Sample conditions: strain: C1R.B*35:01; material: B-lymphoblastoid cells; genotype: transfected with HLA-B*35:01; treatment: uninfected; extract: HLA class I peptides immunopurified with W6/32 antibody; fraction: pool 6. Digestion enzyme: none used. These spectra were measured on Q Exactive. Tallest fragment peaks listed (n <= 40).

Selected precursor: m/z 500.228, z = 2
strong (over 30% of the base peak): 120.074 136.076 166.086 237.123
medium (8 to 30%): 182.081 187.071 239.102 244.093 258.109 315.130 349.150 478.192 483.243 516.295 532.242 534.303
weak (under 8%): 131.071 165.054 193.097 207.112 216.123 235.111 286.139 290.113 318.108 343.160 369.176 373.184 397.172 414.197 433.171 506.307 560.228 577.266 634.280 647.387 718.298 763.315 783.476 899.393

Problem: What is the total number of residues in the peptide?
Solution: Its length is 9 residues.

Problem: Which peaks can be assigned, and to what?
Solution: imm. Y = 136.08, y1 = 166.09, GE internal = 187.07, a2 = 207.11, b2 = 235.11, y2 = 237.12, NE internal = 244.09, GEA internal = 258.11, EVG internal = 286.14, ANE internal = 315.13, NEV internal = 343.16, b3 = 349.15, ANEV internal = 414.20, b4 = 478.19, b5-NH3 = 560.23, b5 = 577.27, b6 = 634.28, b7 = 763.32

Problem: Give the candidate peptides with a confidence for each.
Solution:
#1 YANEVGEAF	99%

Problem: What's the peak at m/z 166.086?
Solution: The ion y1 gives the peak at m/z 166.086; it corresponds to the last residue (F), charge 1+.

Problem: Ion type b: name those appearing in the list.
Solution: b2, b3, b4, b5, b6 and b7.

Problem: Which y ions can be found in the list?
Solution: y1 and y2.